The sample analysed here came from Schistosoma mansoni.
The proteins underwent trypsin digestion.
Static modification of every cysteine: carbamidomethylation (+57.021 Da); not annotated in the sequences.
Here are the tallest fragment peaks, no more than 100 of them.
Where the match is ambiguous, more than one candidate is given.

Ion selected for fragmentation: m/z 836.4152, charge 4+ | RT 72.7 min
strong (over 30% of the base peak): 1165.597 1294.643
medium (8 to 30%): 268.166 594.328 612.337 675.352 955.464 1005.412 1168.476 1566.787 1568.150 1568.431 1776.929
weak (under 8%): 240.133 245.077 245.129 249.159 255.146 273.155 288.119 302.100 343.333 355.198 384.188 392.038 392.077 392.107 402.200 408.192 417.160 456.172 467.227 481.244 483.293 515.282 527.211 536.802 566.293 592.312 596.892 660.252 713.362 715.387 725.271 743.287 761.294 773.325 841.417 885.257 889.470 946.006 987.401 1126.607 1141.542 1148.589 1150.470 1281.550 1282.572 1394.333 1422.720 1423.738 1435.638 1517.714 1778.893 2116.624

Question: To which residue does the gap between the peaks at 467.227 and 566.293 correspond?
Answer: gap=99.066; residue=valine (V); residue mass=99.068

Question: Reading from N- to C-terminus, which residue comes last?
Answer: Arginine, i.e. R.

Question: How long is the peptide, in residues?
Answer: The peptide is 30 residues long.

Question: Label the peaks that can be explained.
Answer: 245.077 internal-DE, 245.129 internal-PF, 255.146 internal-GSK-H2O, 268.166 internal-PIG, 273.155 internal-GSK, 288.119 b3+, 302.100 internal-DEG, 355.198 internal-KEP, 402.200 internal-GSKE, 408.192 internal-PFY, 417.160 b4+, 456.172 b5-H2O+, 467.227 y3+, 483.293 internal-PIGSK, 527.211 b6-H2O+, 566.293 y4+, 592.312 internal-PFYLA, 612.337 internal-PIGSKE, 660.252 b7+, 713.362 y5+, 743.287 b8-H2O+, 761.294 b8+, 841.417 y6+, 955.464 y7+, 987.401 b10-H2O+, 1005.412 b10+, 1150.470 b11-H2O+, 1165.597 y9+, 1168.476 b11+, 1281.550 b12+, 1294.643 y10+, 1422.720 y11+, 1435.638 b14-H2O+, 1566.787 y13+, 1776.929 y15+

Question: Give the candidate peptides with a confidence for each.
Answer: TADEGADTPFYLATLPIGSKEPINQFVYER
Match confidence: 90%